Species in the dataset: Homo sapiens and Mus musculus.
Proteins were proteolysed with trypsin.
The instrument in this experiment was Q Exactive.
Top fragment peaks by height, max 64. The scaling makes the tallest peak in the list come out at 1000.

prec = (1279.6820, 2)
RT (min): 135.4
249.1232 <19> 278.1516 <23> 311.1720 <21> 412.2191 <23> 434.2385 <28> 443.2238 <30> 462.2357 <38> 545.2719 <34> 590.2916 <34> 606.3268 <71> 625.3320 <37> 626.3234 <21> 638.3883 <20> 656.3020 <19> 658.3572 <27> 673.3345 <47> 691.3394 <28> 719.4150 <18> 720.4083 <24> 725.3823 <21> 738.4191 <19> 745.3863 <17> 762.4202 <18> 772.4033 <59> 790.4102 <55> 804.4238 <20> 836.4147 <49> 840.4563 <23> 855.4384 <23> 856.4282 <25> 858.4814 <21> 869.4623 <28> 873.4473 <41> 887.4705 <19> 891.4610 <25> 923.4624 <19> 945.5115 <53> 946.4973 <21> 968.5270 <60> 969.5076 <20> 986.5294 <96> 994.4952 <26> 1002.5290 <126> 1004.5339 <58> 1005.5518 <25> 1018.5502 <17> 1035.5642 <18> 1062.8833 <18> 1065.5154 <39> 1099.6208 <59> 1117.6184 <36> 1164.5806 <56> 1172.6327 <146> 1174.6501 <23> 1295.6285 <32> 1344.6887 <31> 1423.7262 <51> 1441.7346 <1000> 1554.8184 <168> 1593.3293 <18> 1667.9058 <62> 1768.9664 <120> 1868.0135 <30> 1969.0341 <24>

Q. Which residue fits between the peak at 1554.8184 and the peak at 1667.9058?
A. A residue mass of 113.0841, that of leucine or isoleucine (L/I), matches the observed gap of 113.0874.

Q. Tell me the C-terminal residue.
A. Lysine (K)

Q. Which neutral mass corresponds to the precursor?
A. Evaluating 2 × (m/z − 1.00728) gives 2557.349 Da.

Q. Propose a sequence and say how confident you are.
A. FTGGVQTVTLIPGDGIGPEISAAVMK
Match confidence: 99%

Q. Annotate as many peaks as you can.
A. b2+ (249.12), y2+ (278.15), a5+ (434.24), b5+ (462.24), b6+ (590.29), y6+ (606.33), b7-H2O+ (673.33), b7+ (691.34), y7+ (719.42), b8-H2O+ (772.40), b8+ (790.41), b9-H2O+ (873.45), b9+ (891.46), y9+ (945.51), b10-H2O+ (986.53), y10+ (1002.53), b10+ (1004.53), b11-H2O+ (1099.62), b11+ (1117.62), y12+ (1172.63), y14+ (1344.69), y15-H2O+ (1423.73), y15+ (1441.73), y16+ (1554.82), y17+ (1667.91), y18+ (1768.97), y19+ (1868.01), y20+ (1969.03)

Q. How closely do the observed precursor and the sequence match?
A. Against the calculated m/z of 1279.6804, the error is +1.3 ppm.

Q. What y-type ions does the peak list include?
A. y2, y6, y7, y9, y10, y12, y14, y15, y16, y17, y18, y19 and y20.